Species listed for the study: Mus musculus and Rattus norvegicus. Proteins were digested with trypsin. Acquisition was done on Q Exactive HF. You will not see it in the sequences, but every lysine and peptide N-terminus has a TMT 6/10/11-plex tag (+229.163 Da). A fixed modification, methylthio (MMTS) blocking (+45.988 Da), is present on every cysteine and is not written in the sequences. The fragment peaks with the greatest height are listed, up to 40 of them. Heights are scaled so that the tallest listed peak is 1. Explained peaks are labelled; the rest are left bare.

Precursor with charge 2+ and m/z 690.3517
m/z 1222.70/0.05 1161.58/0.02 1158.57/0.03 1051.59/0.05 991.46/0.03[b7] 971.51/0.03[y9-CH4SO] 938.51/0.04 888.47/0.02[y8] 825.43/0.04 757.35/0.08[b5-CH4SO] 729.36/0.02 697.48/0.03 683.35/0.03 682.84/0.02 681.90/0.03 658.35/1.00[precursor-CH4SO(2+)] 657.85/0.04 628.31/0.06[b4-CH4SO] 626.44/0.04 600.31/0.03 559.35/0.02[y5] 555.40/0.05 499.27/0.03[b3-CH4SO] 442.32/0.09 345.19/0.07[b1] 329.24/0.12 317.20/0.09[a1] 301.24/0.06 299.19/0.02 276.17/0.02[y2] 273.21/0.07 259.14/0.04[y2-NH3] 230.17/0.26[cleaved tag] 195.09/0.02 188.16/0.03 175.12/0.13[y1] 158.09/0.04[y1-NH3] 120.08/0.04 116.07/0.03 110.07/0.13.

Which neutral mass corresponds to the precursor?
It is 1378.689 Da, since (m/z − 1.00728) × 2 gives that value.

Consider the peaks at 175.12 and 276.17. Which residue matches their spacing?
The difference is 101.05, which corresponds to threonine (T), residue mass 101.05.

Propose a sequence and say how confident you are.
DM[Oxidation]AEEVAITR
Certainty: 0.99

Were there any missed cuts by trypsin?
Zero missed sites.

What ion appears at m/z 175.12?
mz=175.12; ion=y1; description=the last residue (R), charge 1+

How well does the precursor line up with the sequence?
From the calculated m/z, 690.3555, an error of -5.6 ppm follows.

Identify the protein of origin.
2-oxoglutarate dehydrogenase complex component E1 (Ogdh, Q5XI78, Rattus norvegicus), residues 920 to 929; it is shared, with other genes numbering 1.